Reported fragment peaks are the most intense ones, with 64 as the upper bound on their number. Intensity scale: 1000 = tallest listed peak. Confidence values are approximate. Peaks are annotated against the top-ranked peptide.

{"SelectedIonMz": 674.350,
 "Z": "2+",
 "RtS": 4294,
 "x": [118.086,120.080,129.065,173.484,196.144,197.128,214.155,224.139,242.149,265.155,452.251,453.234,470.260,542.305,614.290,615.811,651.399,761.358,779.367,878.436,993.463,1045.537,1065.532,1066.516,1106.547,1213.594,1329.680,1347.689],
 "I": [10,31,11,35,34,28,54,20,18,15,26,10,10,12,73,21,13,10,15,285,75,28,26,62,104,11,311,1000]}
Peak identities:
y1 +V: 118.086
y2 +F: 265.155
y8: 878.436
y9 +D: 993.463
y10 +L: 1106.547
b2 +QL: 242.149
b4 +LD: 470.260
b11 2+: 615.811
b2-H2O: 224.139
b4-H2O: 452.251
b4-NH3: 453.234
b10-H2O: 1065.532
b10-NH3: 1066.516
b11-NH3: 1213.594
a2: 214.155
precursor: 1347.689
internal-PSRGTD: 614.290
immonium F: 120.080
Peptide matches:
1) QLLDPSRGTDFV: 90%
PTMs: none | Theoretical neutral mass: 1346.6830 Da | Intensity explained: 79% | Cleavages seen: 5 of 11 | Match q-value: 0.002 | Protein match: IQ domain-containing protein E (IQCE, Q6IPM2) | Protein's organism: Homo sapiens | Neutral mass: 1346.685 Da | Order taken from the database: Q1-L2, P5-D10

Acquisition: Sample: Homo sapiens. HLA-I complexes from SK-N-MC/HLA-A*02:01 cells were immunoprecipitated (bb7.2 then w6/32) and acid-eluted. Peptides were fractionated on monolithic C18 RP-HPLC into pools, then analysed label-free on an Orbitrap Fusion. The samples were not digested with a protease. Spectra from Orbitrap Fusion.